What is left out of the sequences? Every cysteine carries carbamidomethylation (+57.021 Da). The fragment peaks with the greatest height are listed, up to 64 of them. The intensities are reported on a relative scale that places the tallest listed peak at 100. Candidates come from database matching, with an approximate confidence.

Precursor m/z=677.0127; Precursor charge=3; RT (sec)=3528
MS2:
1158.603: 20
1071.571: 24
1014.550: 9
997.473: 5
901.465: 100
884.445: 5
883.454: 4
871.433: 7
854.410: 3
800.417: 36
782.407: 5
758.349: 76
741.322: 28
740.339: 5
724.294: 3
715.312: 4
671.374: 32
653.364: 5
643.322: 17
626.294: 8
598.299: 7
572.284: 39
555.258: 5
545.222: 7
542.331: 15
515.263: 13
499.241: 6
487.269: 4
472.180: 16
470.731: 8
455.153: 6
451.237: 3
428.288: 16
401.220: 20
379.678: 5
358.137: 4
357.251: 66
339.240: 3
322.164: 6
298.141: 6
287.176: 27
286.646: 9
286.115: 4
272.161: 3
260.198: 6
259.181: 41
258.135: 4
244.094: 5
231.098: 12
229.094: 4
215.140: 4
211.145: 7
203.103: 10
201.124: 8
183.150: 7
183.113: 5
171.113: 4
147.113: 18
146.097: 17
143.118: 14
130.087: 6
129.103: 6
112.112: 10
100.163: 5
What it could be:
1) [Delta:H(2)C(2)]-IFNNGADLSGITEENAPLK, 80%
Neutral mass: 2028.016 Da
Explained peaks:
m/z 112.11: a1
m/z 129.10: y1-H2O
m/z 130.09: y1-NH3
m/z 143.12: int(GI-CO)
m/z 147.11: y1
m/z 171.11: int(GI)
m/z 183.11: int(LS-H2O)
m/z 183.15: int(PL-CO)
m/z 201.12: int(LS)
m/z 203.10: int(TE-CO)
m/z 211.15: int(PL)
m/z 215.14: int(IT)
m/z 229.09: int(NN)
m/z 231.10: int(TE)
m/z 244.09: int(EN)
m/z 259.18: a2
m/z 260.20: y2
m/z 272.16: int(GIT)
m/z 286.12: int(NNG)
m/z 287.18: b2
m/z 339.24: y3-H2O
m/z 357.25: y3
m/z 358.14: int(NGAD)
m/z 401.22: b3
m/z 428.29: y4
m/z 451.24: y8(2+)
m/z 487.27: a4
m/z 515.26: b4
m/z 542.33: y5
m/z 555.26: b5-NH3
m/z 572.28: b5
m/z 626.29: b6-NH3
m/z 643.32: b6
m/z 653.36: y6-H2O
m/z 671.37: y6
m/z 740.34: b7-H2O
m/z 741.32: b7-NH3
m/z 758.35: b7
m/z 782.41: y7-H2O
m/z 800.42: y7
m/z 854.41: b8-NH3
m/z 871.43: b8
m/z 883.45: y8-H2O
m/z 884.45: y8-NH3
m/z 901.47: y8
m/z 997.47: b10-H2O
m/z 1014.55: y9
m/z 1071.57: y10
m/z 1158.60: y11

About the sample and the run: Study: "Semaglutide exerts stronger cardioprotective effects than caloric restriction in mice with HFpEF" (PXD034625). organism=Mus musculus. Conditions of this sample: material: blood plasma. The peptides come from proteins digested with trypsin. Precursor fragmentation: HCD.